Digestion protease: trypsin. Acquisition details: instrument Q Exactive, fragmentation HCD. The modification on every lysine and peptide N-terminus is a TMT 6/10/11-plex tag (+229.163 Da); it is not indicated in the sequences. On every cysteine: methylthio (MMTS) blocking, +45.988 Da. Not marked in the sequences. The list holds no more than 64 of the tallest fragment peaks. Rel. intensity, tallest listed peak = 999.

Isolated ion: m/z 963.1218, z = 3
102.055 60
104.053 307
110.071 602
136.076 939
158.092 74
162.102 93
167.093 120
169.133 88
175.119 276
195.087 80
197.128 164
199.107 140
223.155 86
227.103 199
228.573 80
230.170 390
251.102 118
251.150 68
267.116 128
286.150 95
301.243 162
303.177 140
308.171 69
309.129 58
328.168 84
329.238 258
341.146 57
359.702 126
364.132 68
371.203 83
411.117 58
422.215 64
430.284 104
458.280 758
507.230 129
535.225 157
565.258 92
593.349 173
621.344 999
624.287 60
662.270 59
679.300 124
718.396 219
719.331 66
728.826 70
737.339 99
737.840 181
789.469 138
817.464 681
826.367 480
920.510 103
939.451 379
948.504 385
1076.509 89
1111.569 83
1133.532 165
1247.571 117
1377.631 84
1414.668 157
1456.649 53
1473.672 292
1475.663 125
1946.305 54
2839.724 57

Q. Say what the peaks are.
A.
102.055  immonium E
104.053  immonium M
110.071  immonium H
136.076  immonium Y
158.092  y1-NH3
167.093  int. GH-CO
169.133  int. PV-CO
175.119  y1
195.087  int. GH
197.128  int. PV
199.107  int. PE-CO
223.155  int. HL-CO
227.103  int. PE
230.170  whole tag
251.102  int. YS
251.150  int. HL
286.150  y2-NH3
301.243  a1
303.177  y2
308.171  int. GHL
309.129  int. NGH
328.168  int. PVM
329.238  b1
341.146  int. PEN
411.117  int. FNC
422.215  int. NGHL
430.284  a2
458.280  b2
535.225  int. PENGH
565.258  y4
593.349  a3
621.344  b3
624.287  y10++
662.270  y5-NH3
679.300  y5
718.396  b4
728.826  y12-NH3++
737.339  y12++
789.469  a5
817.464  b5
826.367  y6
920.510  a6
939.451  y7
948.504  b6
1076.509  y8
1111.569  b7
1133.532  y9
1247.571  y10
1414.668  b10
1456.649  y12-NH3
1473.672  y12

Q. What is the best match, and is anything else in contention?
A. VEYPVMYSTDPENGHLFNCIQR, 0.99

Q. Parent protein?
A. Glutathione S-transferase 3, mitochondrial (MGST3, A0A5F9CRF9), residues 58 to 79.

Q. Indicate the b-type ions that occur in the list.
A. b1, b2, b3, b4, b5, b6, b7 and b10.

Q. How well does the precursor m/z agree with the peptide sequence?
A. Referenced to the computed m/z of 963.1187, the error is +3.2 ppm.

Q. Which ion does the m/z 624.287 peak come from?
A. m/z: 624.287 | Ion: y10++ | Description: the last 10 residues (NGHLFNCIQR), charge 2+